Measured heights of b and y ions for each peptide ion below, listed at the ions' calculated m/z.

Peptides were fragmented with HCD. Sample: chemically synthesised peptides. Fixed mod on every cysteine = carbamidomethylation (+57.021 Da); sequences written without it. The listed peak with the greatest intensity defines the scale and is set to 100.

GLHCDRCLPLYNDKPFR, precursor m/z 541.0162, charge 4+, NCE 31
171.113	9	b2
175.119	15	y1
210.124	8	y3^2
274.171	10	y4^2
308.172	12	b3
322.187	5	y2
331.685	5	y5^2
370.169	2	b6^2
383.873	2	y9^3
388.706	6	y6^2
419.240	100	y3
450.184	9	b7^2
468.202	1	b4
470.238	5	y7^2
506.726	36	b8^2
526.945	4	y12^3
547.335	16	y4
555.253	27	b9^2
565.287	7	y13^3
575.306	18	y9^2
611.795	30	b10^2
618.631	23	y14^3
662.362	12	y5
664.317	46	y15^3
693.326	8	b11^2
750.348	3	b12^2
776.405	9	y6
807.861	4	b13^2
939.468	5	y7
1012.445	7	b8
1052.514	2	y16^2
1052.552	2	y8
1222.582	1	b10

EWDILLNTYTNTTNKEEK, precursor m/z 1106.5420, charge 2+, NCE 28
147.113	7	y1
276.155	20	y2
316.129	10	b2
405.198	18	y3
431.156	91	b3
533.293	16	y4
544.240	85	b4
647.336	15	y5
657.324	78	b5
721.842	6	y12^2
748.384	13	y6
770.408	31	b6
778.384	19	y13^2
834.926	32	y14^2
849.431	19	y7
884.451	8	b7
891.468	49	y15^2
948.981	37	y16^2
963.474	24	y8
968.968	2	b16^2
985.499	12	b8
1033.489	7	b17^2
1042.021	19	y17^2
1064.522	48	y9
1148.562	3	b9
1227.585	51	y10
1328.633	50	y11
1442.676	100	y12
1555.760	62	y13
1668.844	26	y14

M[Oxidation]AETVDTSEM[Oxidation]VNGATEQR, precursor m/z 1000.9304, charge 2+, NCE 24
219.080	23	b2
303.178	33	y2
348.122	49	b3
533.268	94	y4
548.238	33	b5
661.326	40	y6
663.265	30	b6
764.313	37	b7
775.369	100	y7
1237.548	34	y11
1340.534	29	b12
1453.622	42	y13

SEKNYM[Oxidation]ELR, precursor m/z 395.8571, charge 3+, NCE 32
175.119	81	y1
217.082	21	b2
288.203	100	y2
311.645	3	b5^2
345.177	4	b3
417.246	72	y3
459.220	19	b4
485.245	30	y7^2
564.281	20	y4
622.283	15	b5
727.344	17	y5
841.387	24	y6

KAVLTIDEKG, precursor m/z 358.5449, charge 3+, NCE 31
200.139	12	b2
204.134	100	y2
299.208	64	b3
333.177	55	y3
412.292	63	b4
448.204	98	y4
513.340	30	b5
561.288	17	y5

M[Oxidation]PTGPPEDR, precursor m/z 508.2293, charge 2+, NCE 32
175.119	31	y1
245.095	68	b2
258.624	1	y4^2
290.146	30	y2
307.151	56	y5^2
335.661	3	y6^2
346.143	10	b3
386.185	2	y7^2
403.165	6	b4
419.188	15	y3
434.712	33	y8^2
500.217	4	b5
516.241	61	y4
597.270	1	b6
613.294	65	y5
670.315	100	y6
726.313	2	b7
771.363	64	y7
841.340	1	b8
868.416	25	y8

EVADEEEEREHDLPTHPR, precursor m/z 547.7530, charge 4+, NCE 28
205.119	1	y3^2
229.118	8	b2
272.172	6	y2
304.169	10	y5^2
324.839	1	y8^3
360.711	6	y6^2
409.231	2	y3
418.225	1	y7^2
419.886	1	y10^3
462.901	2	y11^3
505.915	6	y12^3
510.278	3	y4
548.929	16	y13^3
591.943	29	y14^3
607.331	22	y5
630.286	48	y15^3
653.965	100	y16^3
677.281	8	b11^2
686.987	3	y17^3
693.847	2	y11^2
720.415	5	y6
734.795	2	b12^2
758.369	2	y12^2
822.890	4	y13^2
835.442	2	y7

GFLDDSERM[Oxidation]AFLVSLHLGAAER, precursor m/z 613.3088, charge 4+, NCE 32
175.119	26	y1
205.097	50	b2
377.204	46	y7^2
446.236	8	y4
477.262	22	y9^2
503.257	71	y5
526.796	11	y10^2
583.338	9	y11^2
616.341	62	y6
635.000	13	y17^3
673.342	18	y18^3
711.685	100	y19^3
716.358	7	b20^3
749.379	86	y20^3
753.400	51	y7
759.372	7	b21^3
866.484	17	y8
953.516	34	y9
1052.585	16	y10

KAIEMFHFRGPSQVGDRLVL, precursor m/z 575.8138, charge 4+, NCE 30
132.102	27	y1
200.139	5	b2
231.170	4	y2
313.223	3	b3
336.706	1	y6^2
386.240	6	y7^2
387.539	1	b9^3
406.546	1	b10^3
429.221	7	b7^2
438.897	1	b11^3
442.266	5	b4
450.269	1	y8^2
467.908	5	b12^3
500.355	6	y4
510.594	37	b13^3
527.627	23	y14^3
542.311	1	y10^2
543.617	7	b14^3
562.624	4	b15^3
570.822	2	y11^2
573.307	8	b5
576.650	4	y15^3
615.382	9	y5
620.330	9	y16^3
648.873	9	y12^2
653.000	7	b17^3
663.344	15	y17^3
672.404	100	y6
690.695	8	b18^3
701.039	33	y18^3
701.358	47	b12^2
720.375	8	b6
722.407	46	y13^2
723.718	25	b19^3
724.718	73	y19^3
765.388	39	b13^2
771.472	33	y7
790.936	28	y14^2
814.922	2	b14^2
864.471	10	y15^2
899.531	2	y8
929.991	8	y16^2
994.512	10	y17^2

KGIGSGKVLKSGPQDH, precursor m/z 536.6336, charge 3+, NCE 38
156.077	100	y1
186.124	11	b2
271.104	17	y2
299.208	6	b3
356.229	3	b4
384.685	6	y7^2
496.215	11	y4
500.283	8	b6
553.237	12	y5
628.378	11	b7
640.269	33	y6
655.347	6	y13^2
711.889	5	y14^2
727.446	10	b8
740.399	12	y15^2
768.363	13	y7
840.530	6	b9
881.448	11	y8
980.516	4	y9

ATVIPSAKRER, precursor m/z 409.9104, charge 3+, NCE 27
173.092	10	b2
175.119	7	y1
272.160	2	b3
373.717	2	y6^2
385.245	1	b4
422.243	100	y7^2
460.263	1	y3
478.785	52	y8^2
527.306	2	b10^2
528.320	81	y9^2
578.844	15	y10^2
746.427	1	y6
843.480	5	y7